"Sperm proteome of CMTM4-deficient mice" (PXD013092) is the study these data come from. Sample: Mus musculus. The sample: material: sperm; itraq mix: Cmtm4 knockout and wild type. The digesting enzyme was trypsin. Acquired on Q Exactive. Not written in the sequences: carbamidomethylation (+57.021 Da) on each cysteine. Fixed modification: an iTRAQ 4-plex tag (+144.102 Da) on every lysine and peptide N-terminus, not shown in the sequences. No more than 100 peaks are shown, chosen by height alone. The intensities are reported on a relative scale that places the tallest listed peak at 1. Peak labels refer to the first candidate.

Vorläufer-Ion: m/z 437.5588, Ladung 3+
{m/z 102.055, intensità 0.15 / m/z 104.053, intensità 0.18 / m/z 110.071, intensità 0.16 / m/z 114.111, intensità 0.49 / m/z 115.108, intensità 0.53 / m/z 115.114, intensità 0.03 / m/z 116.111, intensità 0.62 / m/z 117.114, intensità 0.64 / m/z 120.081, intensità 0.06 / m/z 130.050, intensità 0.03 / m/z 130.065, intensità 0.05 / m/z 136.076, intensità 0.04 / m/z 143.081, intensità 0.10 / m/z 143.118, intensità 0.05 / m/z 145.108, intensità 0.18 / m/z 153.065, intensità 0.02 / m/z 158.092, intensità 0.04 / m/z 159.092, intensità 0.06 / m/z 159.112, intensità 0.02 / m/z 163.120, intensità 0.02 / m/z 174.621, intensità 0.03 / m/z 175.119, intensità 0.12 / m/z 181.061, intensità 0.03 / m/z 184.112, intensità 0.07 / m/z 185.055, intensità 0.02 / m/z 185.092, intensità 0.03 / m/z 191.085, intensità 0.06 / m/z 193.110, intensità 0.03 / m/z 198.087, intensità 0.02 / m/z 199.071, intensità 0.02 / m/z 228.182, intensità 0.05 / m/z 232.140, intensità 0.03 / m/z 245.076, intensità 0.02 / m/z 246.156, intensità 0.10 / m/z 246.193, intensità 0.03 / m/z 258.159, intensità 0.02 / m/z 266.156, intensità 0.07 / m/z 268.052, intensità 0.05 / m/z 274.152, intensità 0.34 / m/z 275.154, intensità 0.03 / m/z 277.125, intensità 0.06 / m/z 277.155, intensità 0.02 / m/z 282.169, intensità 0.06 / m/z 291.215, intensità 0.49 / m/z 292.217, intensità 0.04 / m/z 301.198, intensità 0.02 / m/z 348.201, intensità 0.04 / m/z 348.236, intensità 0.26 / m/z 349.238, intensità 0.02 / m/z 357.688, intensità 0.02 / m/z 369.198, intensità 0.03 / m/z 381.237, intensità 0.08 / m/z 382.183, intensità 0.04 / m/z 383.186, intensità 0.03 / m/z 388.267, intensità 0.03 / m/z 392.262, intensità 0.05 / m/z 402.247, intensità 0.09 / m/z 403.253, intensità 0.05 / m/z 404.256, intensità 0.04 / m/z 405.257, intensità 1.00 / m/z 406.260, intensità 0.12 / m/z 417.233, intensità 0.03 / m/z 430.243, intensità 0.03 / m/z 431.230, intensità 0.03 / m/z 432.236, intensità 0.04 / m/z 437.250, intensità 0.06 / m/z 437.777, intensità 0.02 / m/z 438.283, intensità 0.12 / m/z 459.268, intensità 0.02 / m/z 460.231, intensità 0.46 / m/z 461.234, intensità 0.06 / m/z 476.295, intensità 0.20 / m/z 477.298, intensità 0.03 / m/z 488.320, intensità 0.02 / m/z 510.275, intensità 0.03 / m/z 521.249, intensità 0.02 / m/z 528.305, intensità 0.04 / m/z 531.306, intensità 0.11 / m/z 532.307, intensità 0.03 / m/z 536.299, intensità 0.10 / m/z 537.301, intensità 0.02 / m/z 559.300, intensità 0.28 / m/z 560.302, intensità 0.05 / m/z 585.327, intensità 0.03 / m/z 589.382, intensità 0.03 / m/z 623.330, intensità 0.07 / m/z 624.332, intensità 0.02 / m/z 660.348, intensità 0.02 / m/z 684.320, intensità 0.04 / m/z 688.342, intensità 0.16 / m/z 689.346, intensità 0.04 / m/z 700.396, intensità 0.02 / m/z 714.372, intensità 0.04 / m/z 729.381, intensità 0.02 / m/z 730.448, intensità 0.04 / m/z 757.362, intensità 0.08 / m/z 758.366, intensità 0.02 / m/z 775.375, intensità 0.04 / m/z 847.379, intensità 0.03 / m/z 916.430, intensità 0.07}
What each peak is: y1 +K (291.215), y2 +G (348.236), y2^2+ (174.621), y3 +G (405.257), y4 +M (536.299), y5 +S (623.330), b1 +E (274.152), b2 +W (460.231), b3 +V (559.300), b4 +E (688.342), b5 +S (775.375), b5-H2O (757.362), a1 (246.156), a2 (432.236), a3 (531.306), a4 (660.348), Imm-E (102.055), Imm-M (104.053), Imm-W (159.092), cleaved tag (145.108), tag reporter (114.111), tag reporter (115.108), tag reporter (115.114), tag reporter (116.111), tag reporter (117.114), b1 isotope (275.154), y1 isotope (292.217), y2 isotope (349.238), y3 isotope (406.260), b2 isotope (461.234), a3 isotope (532.307), y4 isotope (537.301), b3 isotope (560.302), y5 isotope (624.332), b4 isotope (689.346), b5-H2O isotope (758.366)
Possible peptides:
  EWVESMGGK	high, 99%
Mass error: -2.6 ppm
Share of listed intensity explained: 70%
Cleavages seen: 8 of 8
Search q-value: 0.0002
Source protein: Hsc70-interacting protein (St13, Q99L47)
Residues: 33-41
Residues whose order the peaks leave open: none